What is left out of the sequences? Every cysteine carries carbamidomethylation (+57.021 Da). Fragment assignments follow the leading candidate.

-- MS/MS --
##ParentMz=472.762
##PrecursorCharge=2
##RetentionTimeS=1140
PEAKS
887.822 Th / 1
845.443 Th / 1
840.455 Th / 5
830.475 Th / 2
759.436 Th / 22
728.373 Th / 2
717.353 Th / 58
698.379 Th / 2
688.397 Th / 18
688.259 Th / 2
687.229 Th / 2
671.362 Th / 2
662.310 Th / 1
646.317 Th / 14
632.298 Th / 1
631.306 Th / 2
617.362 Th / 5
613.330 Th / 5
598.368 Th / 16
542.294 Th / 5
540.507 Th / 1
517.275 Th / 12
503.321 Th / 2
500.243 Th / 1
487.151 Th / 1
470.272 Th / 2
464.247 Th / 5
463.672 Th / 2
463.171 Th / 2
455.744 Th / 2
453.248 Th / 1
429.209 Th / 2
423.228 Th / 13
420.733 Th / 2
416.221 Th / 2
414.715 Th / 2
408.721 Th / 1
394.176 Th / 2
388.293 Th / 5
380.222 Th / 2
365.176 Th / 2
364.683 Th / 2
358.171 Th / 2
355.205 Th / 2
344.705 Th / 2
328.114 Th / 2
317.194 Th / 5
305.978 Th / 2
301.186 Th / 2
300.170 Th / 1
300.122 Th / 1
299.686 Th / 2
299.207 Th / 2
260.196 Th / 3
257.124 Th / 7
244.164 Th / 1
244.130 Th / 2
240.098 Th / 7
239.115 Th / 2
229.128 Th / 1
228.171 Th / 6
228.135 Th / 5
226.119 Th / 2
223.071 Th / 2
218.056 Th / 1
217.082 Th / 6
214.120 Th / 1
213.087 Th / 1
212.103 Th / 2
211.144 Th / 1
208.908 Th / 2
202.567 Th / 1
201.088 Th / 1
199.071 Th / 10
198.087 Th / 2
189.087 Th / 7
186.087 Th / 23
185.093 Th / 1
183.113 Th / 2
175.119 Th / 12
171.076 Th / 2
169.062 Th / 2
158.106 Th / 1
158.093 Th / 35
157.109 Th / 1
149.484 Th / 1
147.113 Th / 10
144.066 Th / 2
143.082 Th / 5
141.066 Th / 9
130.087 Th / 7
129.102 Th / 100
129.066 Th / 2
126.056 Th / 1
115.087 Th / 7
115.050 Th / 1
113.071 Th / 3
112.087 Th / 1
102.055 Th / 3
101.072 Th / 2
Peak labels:
129.102,y1-H2O
130.087,y1-NH3
147.113,y1
158.093,a2
169.062,b2-NH3
186.087,b2
214.120,int(AAA)
229.128,a3
239.115,b3-H2O
240.098,b3-NH3
257.124,b3
260.196,y2
344.705,y6++
358.171,int(NDK)
380.222,y7++
388.293,y3
429.209,int(ANDK)
464.247,prec-NH3++
503.321,y4
617.362,y5
688.397,y6
759.436,y7
830.475,y8
Peptide candidates:
1. NAAANDKLK (0.99)
Molecular formula: C39H69N13O14
Monoisotopic mass: 943.5087 Da
Matched intensity: 47%
Bonds covered: 8 of 8
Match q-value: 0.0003
Measured neutral mass: 943.509 Da

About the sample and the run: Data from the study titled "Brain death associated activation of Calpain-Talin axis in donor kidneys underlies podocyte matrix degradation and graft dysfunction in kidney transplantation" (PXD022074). Material from Homo sapiens was analysed. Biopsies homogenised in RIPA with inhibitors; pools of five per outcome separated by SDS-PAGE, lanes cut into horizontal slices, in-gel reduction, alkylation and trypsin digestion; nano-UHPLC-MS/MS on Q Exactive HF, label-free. Sample details: run type: fraction series; material: kidney cortex biopsy, pooled; fraction: gel slice 03. Protease: trypsin. Measurements were performed with Q Exactive HF as the instrument.